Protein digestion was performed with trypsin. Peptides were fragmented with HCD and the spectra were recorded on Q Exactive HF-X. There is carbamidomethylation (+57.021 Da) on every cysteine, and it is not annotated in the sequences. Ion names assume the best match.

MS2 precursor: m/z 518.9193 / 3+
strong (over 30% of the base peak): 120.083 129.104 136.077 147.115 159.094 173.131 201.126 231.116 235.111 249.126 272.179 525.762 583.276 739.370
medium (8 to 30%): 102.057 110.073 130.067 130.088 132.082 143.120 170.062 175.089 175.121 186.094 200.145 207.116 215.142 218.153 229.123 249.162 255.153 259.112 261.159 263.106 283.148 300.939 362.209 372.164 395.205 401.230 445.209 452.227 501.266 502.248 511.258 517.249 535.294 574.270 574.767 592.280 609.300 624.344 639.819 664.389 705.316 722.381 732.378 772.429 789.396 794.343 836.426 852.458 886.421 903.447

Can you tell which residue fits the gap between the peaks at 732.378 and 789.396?
Gap: 57.018 | Match: glycine (G) | Residue mass: 57.021

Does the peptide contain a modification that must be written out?
No, none.

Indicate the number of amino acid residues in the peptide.
The peptide is 13 residues long.

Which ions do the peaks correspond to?
147.115 is y1 +K, 732.378 is y6, 789.396 is y7 +G, 395.205 is y7++, 903.447 is y8 +N, 452.227 is y8++, 525.762 is y9++ +F, 583.276 is y10++ +D, 639.819 is y11++ +I, 129.104 is y1-H2O, 130.088 is y1-NH3, 886.421 is y8-NH3, 517.249 is y9-NH3++, 574.270 is y10-H2O++, 574.767 is y10-NH3++, 259.112 is b2-H2O, 102.057 is a1, 249.126 is a2, 362.209 is a3, 120.083 is F immonium

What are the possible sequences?
1. EFIDFNGPDKNMK (99%)

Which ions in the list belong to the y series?
y1, y6, y7, y8, y9, y10 and y11.

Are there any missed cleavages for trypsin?
1, C-terminal to K10.

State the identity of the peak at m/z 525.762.
m/z: 525.762 | Ion: y9++ | Description: the last 9 residues (FNGPDKNMK), charge 2+